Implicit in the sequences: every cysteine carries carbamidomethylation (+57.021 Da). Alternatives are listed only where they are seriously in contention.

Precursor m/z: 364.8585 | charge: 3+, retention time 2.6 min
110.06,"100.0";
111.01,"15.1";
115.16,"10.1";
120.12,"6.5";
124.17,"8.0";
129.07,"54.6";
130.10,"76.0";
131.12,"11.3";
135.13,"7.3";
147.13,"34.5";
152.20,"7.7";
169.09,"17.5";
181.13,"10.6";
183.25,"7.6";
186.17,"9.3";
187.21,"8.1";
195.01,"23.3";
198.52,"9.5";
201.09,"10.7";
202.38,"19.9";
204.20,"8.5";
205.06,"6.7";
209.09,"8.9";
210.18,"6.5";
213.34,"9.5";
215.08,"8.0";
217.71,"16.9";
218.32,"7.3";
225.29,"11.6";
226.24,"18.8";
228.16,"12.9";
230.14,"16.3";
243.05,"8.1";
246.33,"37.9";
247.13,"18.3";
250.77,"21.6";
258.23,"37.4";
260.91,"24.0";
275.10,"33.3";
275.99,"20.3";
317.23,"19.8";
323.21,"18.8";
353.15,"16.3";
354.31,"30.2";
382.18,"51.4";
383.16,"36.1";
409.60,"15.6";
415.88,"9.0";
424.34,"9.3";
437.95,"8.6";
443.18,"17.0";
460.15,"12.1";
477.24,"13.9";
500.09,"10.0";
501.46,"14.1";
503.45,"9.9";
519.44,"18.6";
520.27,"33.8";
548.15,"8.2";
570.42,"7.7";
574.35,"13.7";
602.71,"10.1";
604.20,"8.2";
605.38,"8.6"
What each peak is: 147.13 -> y1+ +K, 218.32 -> y2+ +A, 317.23 -> y3+ +V, 548.15 -> y5+ +CA, 275.10 -> y5++, 437.95 -> y8++ +AVR, 503.45 -> y9++ +M, 129.07 -> y1-H2O+, 201.09 -> b2-H2O+ or y2-NH3+, 353.15 -> b6++ or y6++
Proposed peptide: SMAVRCAVAK (0.85); or anything else (0.15)
Intensity explained: 17%; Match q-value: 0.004

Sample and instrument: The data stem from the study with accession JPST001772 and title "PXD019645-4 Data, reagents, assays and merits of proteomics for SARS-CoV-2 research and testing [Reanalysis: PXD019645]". Peptides were produced with trypsin as the protease. The measurements were made on Orbitrap Fusion Lumos. MS2 resolution: low (0.5 m/z tolerance).